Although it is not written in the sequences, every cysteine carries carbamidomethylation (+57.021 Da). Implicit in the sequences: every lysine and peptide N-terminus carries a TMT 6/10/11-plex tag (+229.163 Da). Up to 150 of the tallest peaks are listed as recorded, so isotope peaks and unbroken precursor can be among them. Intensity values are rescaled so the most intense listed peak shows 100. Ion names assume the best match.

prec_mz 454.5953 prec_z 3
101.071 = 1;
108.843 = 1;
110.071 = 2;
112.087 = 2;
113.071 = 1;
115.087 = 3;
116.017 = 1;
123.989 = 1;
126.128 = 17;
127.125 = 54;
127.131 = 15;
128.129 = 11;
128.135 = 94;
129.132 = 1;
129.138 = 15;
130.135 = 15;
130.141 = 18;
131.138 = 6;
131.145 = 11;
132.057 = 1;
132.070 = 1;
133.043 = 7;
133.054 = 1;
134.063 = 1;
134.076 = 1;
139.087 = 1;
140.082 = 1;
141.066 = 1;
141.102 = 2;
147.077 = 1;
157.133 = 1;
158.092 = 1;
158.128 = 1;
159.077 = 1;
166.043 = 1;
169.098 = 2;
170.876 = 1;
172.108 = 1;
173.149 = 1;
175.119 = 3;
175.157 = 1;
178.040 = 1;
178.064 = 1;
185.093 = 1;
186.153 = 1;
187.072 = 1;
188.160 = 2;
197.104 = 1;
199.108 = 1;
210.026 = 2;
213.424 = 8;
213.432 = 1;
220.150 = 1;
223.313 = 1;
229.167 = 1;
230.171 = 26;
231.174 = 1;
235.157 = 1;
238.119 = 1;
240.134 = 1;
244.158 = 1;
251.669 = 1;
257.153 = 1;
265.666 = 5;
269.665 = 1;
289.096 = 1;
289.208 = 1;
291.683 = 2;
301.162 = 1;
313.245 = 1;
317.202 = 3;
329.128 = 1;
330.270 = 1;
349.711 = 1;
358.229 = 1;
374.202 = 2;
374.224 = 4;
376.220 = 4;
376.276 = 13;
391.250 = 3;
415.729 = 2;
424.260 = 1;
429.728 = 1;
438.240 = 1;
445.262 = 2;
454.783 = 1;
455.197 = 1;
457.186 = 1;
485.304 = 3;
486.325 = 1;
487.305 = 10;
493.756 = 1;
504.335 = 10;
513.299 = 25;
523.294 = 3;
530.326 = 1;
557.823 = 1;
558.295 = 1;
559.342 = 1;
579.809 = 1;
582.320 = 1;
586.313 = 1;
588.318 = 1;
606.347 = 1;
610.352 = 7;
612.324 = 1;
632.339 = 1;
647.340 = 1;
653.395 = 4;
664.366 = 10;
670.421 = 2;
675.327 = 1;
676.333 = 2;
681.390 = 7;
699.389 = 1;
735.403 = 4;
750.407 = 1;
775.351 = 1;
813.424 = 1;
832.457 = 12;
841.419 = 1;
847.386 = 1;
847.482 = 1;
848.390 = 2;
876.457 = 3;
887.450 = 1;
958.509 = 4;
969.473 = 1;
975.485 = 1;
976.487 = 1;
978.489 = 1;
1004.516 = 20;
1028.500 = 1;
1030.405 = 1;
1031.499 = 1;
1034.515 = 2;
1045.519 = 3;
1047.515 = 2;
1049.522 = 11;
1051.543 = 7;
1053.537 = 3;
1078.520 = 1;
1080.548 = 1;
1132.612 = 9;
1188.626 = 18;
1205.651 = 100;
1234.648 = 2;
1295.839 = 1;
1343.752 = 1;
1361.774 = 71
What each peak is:
reporter ion 128.135
parent 1361.774
reporter ion 127.125
tag ion 230.171
b3-NH3 513.299
reporter ion 130.141
reporter ion 126.128
reporter ion 129.138
reporter ion 130.135
reporter ion 127.131
y1 376.276
y5 832.457
reporter ion 131.145
reporter ion 128.129
y2-NH3 487.305
y2 504.335
y3 664.366
b4-NH3 610.352
b5-NH3 681.390
imm(C(cam)) 133.043
reporter ion 131.138
b3++ 265.666
y4 735.403
b2 374.224
b1 317.202
y7++ 523.294
imm(R-NH3) 112.087
b7++ 493.756
tag ion isotope 231.174
b6-NH3 841.419
b3 530.326
b3-NH3++ 257.153
a1 289.208
y3-NH3 647.340
internal PAC 329.128
reporter ion 129.132
b5++ 349.711
imm(Q) 101.071
y2-NH3++ 244.158
y2-H2O 486.325
internal PACQ 457.186
b6++ 429.728
b7-NH3 969.473
Candidate: SGRPACQK [0.99]
Calculated mass: 1360.7651 Da | Intensity explained: 63% | Organism: Homo sapiens | Measured neutral mass: 1360.764 Da

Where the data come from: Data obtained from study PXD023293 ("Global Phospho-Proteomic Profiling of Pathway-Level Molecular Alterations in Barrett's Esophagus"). Sample organism: Homo sapiens. The sample: material: esophageal biopsy; multiplexed: Barrett's esophagus, paired adjacent normal and non-Barrett's control biopsies. The proteins had been digested by trypsin. Spectra from Q Exactive HF-X. The peak lists were processed by MaxQuant, which moves fragments of known charge to their 1+ m/z.